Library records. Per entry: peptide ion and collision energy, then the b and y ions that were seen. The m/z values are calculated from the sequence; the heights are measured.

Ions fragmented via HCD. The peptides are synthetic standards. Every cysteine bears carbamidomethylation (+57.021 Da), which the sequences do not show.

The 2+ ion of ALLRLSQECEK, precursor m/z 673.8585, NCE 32
mass=147.113;height=50 "y1+"
mass=185.128;height=22 "b2+"
mass=276.155;height=28 "y2+"
mass=298.213;height=2 "b3+"
mass=436.186;height=48 "y3+"
mass=454.314;height=24 "b4+"
mass=456.269;height=7 "b8++"
mass=536.284;height=2 "b9++"
mass=565.229;height=16 "y4+"
mass=567.398;height=11 "b5+"
mass=581.798;height=12 "y9++"
mass=638.340;height=8 "y10++"
mass=654.430;height=23 "b6+"
mass=693.287;height=7 "y5+"
mass=780.319;height=19 "y6+"
mass=782.488;height=46 "b7+"
mass=893.403;height=17 "y7+"
mass=911.531;height=100 "b8+"
mass=1049.504;height=7 "y8+"
mass=1071.562;height=35 "b9+"
mass=1162.589;height=9 "y9+"
mass=1200.604;height=58 "b10+"

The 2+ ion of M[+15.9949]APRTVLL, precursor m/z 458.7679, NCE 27
mass=132.102;height=59 "y1+"
mass=219.080;height=20 "b2+"
mass=245.186;height=29 "y2+"
mass=287.144;height=14 "b5++"
mass=336.679;height=16 "b6++"
mass=349.732;height=3 "y6++"
mass=393.221;height=7 "b7++"
mass=573.281;height=12 "b5+"
mass=672.350;height=93 "b6+"
mass=698.456;height=100 "y6+"
mass=769.493;height=7 "y7+"
mass=785.434;height=64 "b7+"

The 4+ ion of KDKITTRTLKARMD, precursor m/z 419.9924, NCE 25
mass=134.045;height=6 "y1+"
mass=244.129;height=4 "b2+"
mass=246.615;height=4 "y4++"
mass=372.224;height=8 "b3+"
mass=395.915;height=16 "b10+++"
mass=398.220;height=8 "y10+++"
mass=421.186;height=5 "y3+"
mass=435.915;height=14 "y11+++"
mass=478.613;height=34 "y12+++"
mass=492.223;height=28 "y4+"
mass=516.956;height=100 "y13+++"
mass=529.322;height=8 "b9++"
mass=546.303;height=16 "y9++"
mass=593.369;height=6 "b10++"
mass=596.827;height=50 "y10++"
mass=620.318;height=5 "y5+"
mass=653.369;height=15 "y11++"

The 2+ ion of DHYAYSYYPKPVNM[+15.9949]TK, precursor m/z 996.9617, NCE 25
mass=253.093;height=36 "b2+"
mass=416.156;height=57 "b3+"
mass=487.194;height=57 "b4+"
mass=509.239;height=12 "y4+"
mass=650.257;height=53 "b5+"
mass=705.360;height=41 "y6+"
mass=737.289;height=21 "b6+"
mass=870.919;height=57 "y14++"
mass=900.352;height=10 "b7+"
mass=930.508;height=100 "y8+"
mass=939.448;height=44 "y15++"
mass=1063.416;height=77 "b8+"
mass=1093.571;height=32 "y9+"
mass=1256.634;height=10 "y10+"
mass=1343.666;height=34 "y11+"
mass=1506.730;height=21 "y12+"

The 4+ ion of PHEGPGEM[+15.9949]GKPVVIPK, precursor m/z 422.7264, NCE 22
mass=122.586;height=1 "y2++"
mass=147.113;height=4 "y1+"
mass=179.128;height=1 "y3++"
mass=182.584;height=1 "b3++"
mass=211.095;height=8 "b4++"
mass=228.663;height=1 "y4++"
mass=235.119;height=14 "b2+"
mass=244.166;height=45 "y2+"
mass=259.622;height=5 "b5++"
mass=288.132;height=15 "b6++"
mass=326.723;height=11 "y6++"
mass=328.869;height=7 "y9+++"
mass=346.155;height=3 "b10+++"
mass=352.654;height=23 "b7++"
mass=357.250;height=15 "y3+"
mass=364.162;height=3 "b3+"
mass=371.883;height=6 "y10+++"
mass=378.506;height=2 "b11+++"
mass=411.529;height=3 "b12+++"
mass=419.281;height=14 "y8++"
mass=421.183;height=41 "b4+"
mass=423.241;height=100 "y12+++"
mass=426.171;height=10 "b8++"
mass=442.248;height=3 "y13+++"
mass=444.552;height=3 "b13+++"
mass=454.682;height=1 "b9++"
mass=456.318;height=10 "y4+"
mass=492.799;height=51 "y9++"
mass=518.236;height=1 "b5+"
mass=518.729;height=7 "b10++"
mass=530.948;height=2 "y15+++"
mass=555.386;height=1 "y5+"
mass=557.320;height=14 "y10++"
mass=567.256;height=2 "b11++"
mass=575.257;height=15 "b6+"
mass=585.831;height=42 "y11++"
mass=616.790;height=19 "b12++"
mass=634.358;height=6 "y12++"
mass=652.439;height=14 "y6+"
mass=666.324;height=24 "b13++"
mass=704.300;height=6 "b7+"
mass=722.866;height=1 "b14++"
mass=837.556;height=1 "y8+"

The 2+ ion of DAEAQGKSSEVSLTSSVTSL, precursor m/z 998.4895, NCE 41
mass=132.102;height=16 "y1+"
mass=187.071;height=77 "b2+"
mass=219.134;height=42 "y2+"
mass=316.114;height=100 "b3+"
mass=320.182;height=14 "y3+"
mass=387.151;height=49 "b4+"
mass=502.220;height=8 "b10++"
mass=515.210;height=21 "b5+"
mass=572.231;height=16 "b6+"
mass=595.270;height=12 "b12++"
mass=700.326;height=9 "b7+"
mass=702.336;height=8 "b14++"
mass=1003.433;height=34 "b10+"
mass=1102.501;height=10 "b11+"
mass=1189.533;height=12 "b12+"

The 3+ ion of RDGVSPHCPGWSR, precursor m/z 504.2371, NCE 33
mass=175.119;height=7 "y1+"
mass=258.132;height=1 "b5++"
mass=262.151;height=2 "y2+"
mass=272.135;height=2 "b2+"
mass=301.656;height=10 "y5++"
mass=329.157;height=1 "b3+"
mass=375.188;height=37 "b7++"
mass=381.671;height=4 "y6++"
mass=428.225;height=6 "b4+"
mass=448.230;height=1 "y3+"
mass=450.201;height=3 "y7++"
mass=455.203;height=15 "b8++"
mass=498.727;height=2 "y8++"
mass=505.252;height=10 "y4+"
mass=515.257;height=48 "b5+"
mass=532.241;height=1 "b10++"
mass=602.305;height=100 "y5+"
mass=612.310;height=5 "b6+"
mass=620.288;height=1 "y11++"
mass=749.369;height=20 "b7+"
mass=762.335;height=39 "y6+"
mass=899.394;height=6 "y7+"
mass=909.400;height=3 "b8+"

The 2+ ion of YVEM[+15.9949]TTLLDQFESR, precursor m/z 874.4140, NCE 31
mass=175.119;height=9 "y1+"
mass=262.151;height=32 "y2+"
mass=263.139;height=42 "b2+"
mass=391.194;height=14 "y3+"
mass=392.182;height=27 "b3+"
mass=504.261;height=1 "y8++"
mass=538.262;height=21 "y4+"
mass=539.217;height=9 "b4+"
mass=605.309;height=1 "y10++"
mass=640.265;height=3 "b5+"
mass=666.321;height=65 "y5+"
mass=741.312;height=1 "b6+"
mass=743.348;height=1 "y12++"
mass=781.348;height=82 "y6+"
mass=854.396;height=2 "b7+"
mass=894.432;height=100 "y7+"
mass=1007.516;height=62 "y8+"
mass=1108.563;height=62 "y9+"
mass=1209.611;height=57 "y10+"
mass=1356.646;height=11 "y11+"
mass=1357.634;height=4 "b11+"
mass=1485.689;height=12 "y12+"
mass=1486.677;height=4 "b12+"
mass=1584.757;height=1 "y13+"

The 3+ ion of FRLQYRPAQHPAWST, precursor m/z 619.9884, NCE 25
mass=120.066;height=6 "y1+"
mass=207.098;height=11 "y2+"
mass=304.177;height=1 "b2+"
mass=393.177;height=12 "y3+"
mass=432.746;height=4 "b6++"
mass=464.214;height=1 "y4+"
mass=516.791;height=1 "b8++"
mass=545.319;height=1 "b4+"
mass=561.267;height=21 "y5+"
mass=649.349;height=100 "b10++"
mass=697.876;height=2 "b11++"
mass=733.394;height=72 "b12++"
mass=777.894;height=1 "y13++"
mass=826.434;height=29 "b13++"
mass=855.945;height=2 "y14++"
mass=869.950;height=4 "b14++"
mass=994.474;height=1 "y9+"

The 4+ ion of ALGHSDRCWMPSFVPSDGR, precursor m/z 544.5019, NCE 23
mass=185.128;height=1 "b2+"
mass=232.140;height=6 "y2+"
mass=242.150;height=1 "b3+"
mass=266.130;height=55 "y5++"
mass=315.664;height=2 "y6++"
mass=347.167;height=2 "y3+"
mass=434.199;height=7 "y4+"
mass=466.873;height=2 "b12+++"
mass=531.252;height=100 "y5+"
mass=532.247;height=23 "y13+++"
mass=542.243;height=1 "b9++"
mass=607.763;height=12 "b10++"
mass=630.321;height=3 "y6+"
mass=656.290;height=2 "b11++"
mass=699.806;height=23 "b12++"
mass=773.340;height=47 "b13++"
mass=822.874;height=18 "b14++"
mass=1083.479;height=1 "b9+"
mass=1214.519;height=5 "b10+"

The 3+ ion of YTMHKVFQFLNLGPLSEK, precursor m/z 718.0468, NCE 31
mass=147.113;height=12 "y1+"
mass=265.118;height=17 "b2+"
mass=287.166;height=2 "y5++"
mass=363.187;height=27 "y3+"
mass=454.228;height=2 "b7++"
mass=476.271;height=2 "y4+"
mass=518.258;height=8 "b8++"
mass=533.218;height=8 "b4+"
mass=573.324;height=38 "y5+"
mass=591.792;height=17 "b9++"
mass=630.346;height=100 "y6+"
mass=648.334;height=9 "b10++"
mass=661.313;height=8 "b5+"
mass=705.355;height=10 "b11++"
mass=743.430;height=45 "y7+"
mass=760.381;height=13 "b6+"
mass=761.897;height=6 "b12++"
mass=790.408;height=5 "b13++"
mass=810.461;height=6 "y14++"
mass=857.473;height=84 "y8+"
mass=878.991;height=10 "y15++"
mass=907.449;height=11 "b7+"
mass=944.511;height=7 "y16++"
mass=970.557;height=29 "y9+"
mass=995.035;height=5 "y17++"
mass=1035.508;height=10 "b8+"
mass=1117.625;height=17 "y10+"
mass=1182.576;height=7 "b9+"
mass=1295.661;height=2 "b10+"
mass=1392.752;height=1 "y12+"

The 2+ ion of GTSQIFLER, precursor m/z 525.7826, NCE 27
mass=159.076;height=21 "b2+"
mass=175.119;height=12 "y1+"
mass=246.108;height=1 "b3+"
mass=282.661;height=2 "y4++"
mass=304.162;height=17 "y2+"
mass=339.203;height=2 "y5++"
mass=374.167;height=10 "b4+"
mass=403.232;height=4 "y6++"
mass=417.246;height=30 "y3+"
mass=446.748;height=10 "y7++"
mass=487.251;height=6 "b5+"
mass=497.272;height=2 "y8++"
mass=564.314;height=100 "y4+"
mass=634.320;height=1 "b6+"
mass=677.398;height=58 "y5+"
mass=747.404;height=1 "b7+"
mass=805.457;height=13 "y6+"
mass=892.489;height=24 "y7+"